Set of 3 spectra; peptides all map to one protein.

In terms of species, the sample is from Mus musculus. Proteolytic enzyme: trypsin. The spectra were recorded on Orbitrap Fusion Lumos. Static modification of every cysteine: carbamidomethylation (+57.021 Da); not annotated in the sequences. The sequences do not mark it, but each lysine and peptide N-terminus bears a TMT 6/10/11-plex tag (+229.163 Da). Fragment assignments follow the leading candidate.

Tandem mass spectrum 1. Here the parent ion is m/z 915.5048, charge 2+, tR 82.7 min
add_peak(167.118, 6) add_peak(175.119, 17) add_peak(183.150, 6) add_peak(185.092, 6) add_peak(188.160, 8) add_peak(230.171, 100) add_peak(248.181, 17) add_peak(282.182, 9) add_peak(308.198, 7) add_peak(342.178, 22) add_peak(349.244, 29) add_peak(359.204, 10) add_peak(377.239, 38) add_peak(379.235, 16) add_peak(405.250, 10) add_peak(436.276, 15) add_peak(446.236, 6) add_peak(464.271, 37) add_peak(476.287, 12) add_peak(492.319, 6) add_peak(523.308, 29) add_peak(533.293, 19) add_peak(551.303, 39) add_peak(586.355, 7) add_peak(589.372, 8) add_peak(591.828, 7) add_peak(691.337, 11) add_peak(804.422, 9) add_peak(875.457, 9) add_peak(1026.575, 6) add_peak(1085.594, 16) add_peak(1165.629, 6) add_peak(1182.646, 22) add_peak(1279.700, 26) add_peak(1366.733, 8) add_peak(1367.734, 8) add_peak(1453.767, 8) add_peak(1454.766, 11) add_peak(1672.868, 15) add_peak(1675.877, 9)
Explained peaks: 175.12 y1 +R, 359.20 y3 +PS, 446.24 y4 +S, 691.34 y7 +GTS, 804.42 y8 +I, 875.46 y9 +A, 1085.59 y11 +PL, 1182.65 y12 +P, 591.83 y12^2, 1279.70 y13 +P, 1366.73 y14 +S, 1453.77 y15 +S, 377.24 b1 +F, 464.27 b2 +S, 551.30 b3 +S, 1026.58 b8, 342.18 y3-NH3, 1165.63 y12-NH3, 533.29 b3-H2O, 349.24 a1, 436.28 a2, 523.31 a3, 185.09 int. SP, 282.18 int. PLA, 308.20 int. PPL, 379.24 int. PPLA, 405.25 int. PPPL, 476.29 int. PPPLA, 492.32 int. PPLAI, 589.37 int. PPPLAI, 230.17 whole tag, 1367.73 y14+i, 1454.77 y15+i
Likeliest peptide: FSSPPPLAIGTSSPSR
Reliability: 99%

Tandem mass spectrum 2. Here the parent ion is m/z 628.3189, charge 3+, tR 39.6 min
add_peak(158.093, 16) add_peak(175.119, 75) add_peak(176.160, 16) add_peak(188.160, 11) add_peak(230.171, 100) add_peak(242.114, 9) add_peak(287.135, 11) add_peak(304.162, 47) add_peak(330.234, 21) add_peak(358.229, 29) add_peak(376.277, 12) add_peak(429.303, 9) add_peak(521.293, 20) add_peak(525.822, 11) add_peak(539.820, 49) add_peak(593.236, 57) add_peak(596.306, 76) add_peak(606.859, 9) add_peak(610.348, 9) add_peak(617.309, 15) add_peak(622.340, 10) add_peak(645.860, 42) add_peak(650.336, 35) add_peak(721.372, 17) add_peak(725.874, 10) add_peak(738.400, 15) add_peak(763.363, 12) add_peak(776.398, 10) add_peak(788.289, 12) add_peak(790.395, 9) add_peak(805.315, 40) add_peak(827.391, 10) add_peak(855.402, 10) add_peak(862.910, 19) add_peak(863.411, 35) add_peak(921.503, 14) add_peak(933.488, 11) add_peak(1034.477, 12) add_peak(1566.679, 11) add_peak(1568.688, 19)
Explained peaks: 175.12 y1 +R, 304.16 y2 +E, 593.24 y4 +CE, 805.32 y6 +PD, 617.31 y8^2 +AK, 763.36 y10^2 +YE, 358.23 b1 +Q, 521.29 b2 +Y, 650.34 b3 +E, 721.37 b4 +A, 539.82 b5^2 +K, 645.86 b7^2 +PD, 725.87 b8^2 +C, 790.40 b9^2 +E, 158.09 y1-NH3, 287.14 y2-NH3, 788.29 y6-NH3, 330.23 a1, 622.34 a3, 429.30 int. AK, 230.17 whole tag
Likeliest peptide: QYEAKPDCEER
Reliability: 99%

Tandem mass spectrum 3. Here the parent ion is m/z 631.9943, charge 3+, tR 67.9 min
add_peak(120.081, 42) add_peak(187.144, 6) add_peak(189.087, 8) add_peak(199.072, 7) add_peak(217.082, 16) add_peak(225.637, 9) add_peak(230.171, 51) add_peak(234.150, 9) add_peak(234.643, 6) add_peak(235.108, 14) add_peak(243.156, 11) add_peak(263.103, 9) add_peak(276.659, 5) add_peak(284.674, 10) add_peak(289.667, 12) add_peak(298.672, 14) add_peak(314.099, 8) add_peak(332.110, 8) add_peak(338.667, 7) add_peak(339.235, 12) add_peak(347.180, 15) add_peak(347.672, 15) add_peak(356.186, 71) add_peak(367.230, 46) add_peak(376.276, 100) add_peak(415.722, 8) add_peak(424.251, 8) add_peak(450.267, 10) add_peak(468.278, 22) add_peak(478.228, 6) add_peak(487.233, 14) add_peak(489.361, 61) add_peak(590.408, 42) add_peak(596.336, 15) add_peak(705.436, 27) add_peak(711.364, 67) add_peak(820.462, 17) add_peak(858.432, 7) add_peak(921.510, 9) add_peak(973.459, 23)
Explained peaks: 376.28 y1 +K, 489.36 y2 +L, 590.41 y3 +T, 705.44 y4 +D, 820.46 y5 +D, 921.51 y6 +T, 367.23 b1 +H, 468.28 b2 +T, 234.64 b2^2, 596.34 b3 +Q, 298.67 b3^2, 711.36 b4 +D, 356.19 b4^2, 858.43 b5 +F, 973.46 b6 +D, 487.23 b6^2, 450.27 b2-H2O, 225.64 b2-H2O^2, 289.67 b3-H2O^2, 347.18 b4-H2O^2, 347.67 b4-NH3^2, 478.23 b6-H2O^2, 339.24 a1, 189.09 int. DT-CO, 199.07 int. DT-H2O, 217.08 int. DT, 235.11 int. DF-CO, 263.10 int. DF, 314.10 int. DTD-H2O, 332.11 int. DTD, 120.08 imm(F), 230.17 whole tag
Likeliest peptide: HTQDFDTDDTLK
Reliability: 99%

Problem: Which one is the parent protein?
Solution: Ras-specific guanine nucleotide-releasing factor 1 (Rasgrf1, P27671).

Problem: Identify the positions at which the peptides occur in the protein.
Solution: QYEAKPDCEER (366-376), FSSPPPLAIGTSSPSR (725-740), HTQDFDTDDTLK (954-965).

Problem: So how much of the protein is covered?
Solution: 39 of its 1262 residues (3%).